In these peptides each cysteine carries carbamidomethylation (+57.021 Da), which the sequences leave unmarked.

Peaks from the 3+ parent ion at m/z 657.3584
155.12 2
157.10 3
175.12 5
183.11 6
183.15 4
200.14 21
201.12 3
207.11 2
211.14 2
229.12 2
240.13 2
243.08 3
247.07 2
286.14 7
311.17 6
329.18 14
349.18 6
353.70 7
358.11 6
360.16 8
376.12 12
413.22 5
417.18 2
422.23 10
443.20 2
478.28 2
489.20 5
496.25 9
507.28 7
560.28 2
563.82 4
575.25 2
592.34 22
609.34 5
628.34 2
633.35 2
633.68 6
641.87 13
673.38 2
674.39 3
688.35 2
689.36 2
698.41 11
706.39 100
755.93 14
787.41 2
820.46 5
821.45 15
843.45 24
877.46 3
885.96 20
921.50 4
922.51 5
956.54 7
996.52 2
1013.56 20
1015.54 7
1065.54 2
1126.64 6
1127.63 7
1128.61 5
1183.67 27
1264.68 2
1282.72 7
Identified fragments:
175.12	y1
349.18	y3
496.25	y4
609.34	y5
706.39	y6
353.70	y6²⁺
843.45	y7
422.23	y7²⁺
956.54	y8
1013.56	y9
507.28	y9²⁺
1126.64	y10
563.82	y10²⁺
1183.67	y11
592.34	y11²⁺
1282.72	y12
641.87	y12²⁺
698.41	y13²⁺
755.93	y14²⁺
821.45	y15²⁺
885.96	y16²⁺
633.68	y17³⁺
200.14	b2
329.18	b3
575.25	b5
787.41	b7
1127.63	b11
1264.68	b12
689.36	y6-NH3
413.22	y7-H2O²⁺
633.35	y12-NH3²⁺
877.46	y16-NH3²⁺
183.11	b2-NH3
311.17	b3-H2O
443.20	b4-NH3
996.52	b10-H2O
157.10	internal VG
183.15	internal PL-CO
201.12	internal DL-CO
211.14	internal PL
229.12	internal DL
247.07	internal MD
358.11	internal EMD-H2O
360.16	internal MDL
376.12	internal EMD
489.20	internal EMDL
Possible sequences:
1. AKEMDLVGLGLHPLFSSR (almost certain)
PTMs: none
Elemental formula: C88H144N24O25S
Monoisotopic mass: 1969.0455 Da
Precursor mass error: +4.0 ppm
Cleavages seen: 16 of 17
Protein match: ATP-dependent RNA helicase DDX54 (DDX54, Q8TDD1)
Location: 534-551
Taxon: Homo sapiens
Order not fixed by the main ion series: none

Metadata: The sample was taken from Homo sapiens. Proteins were cut into peptides with trypsin. Method used for fragmentation: HCD.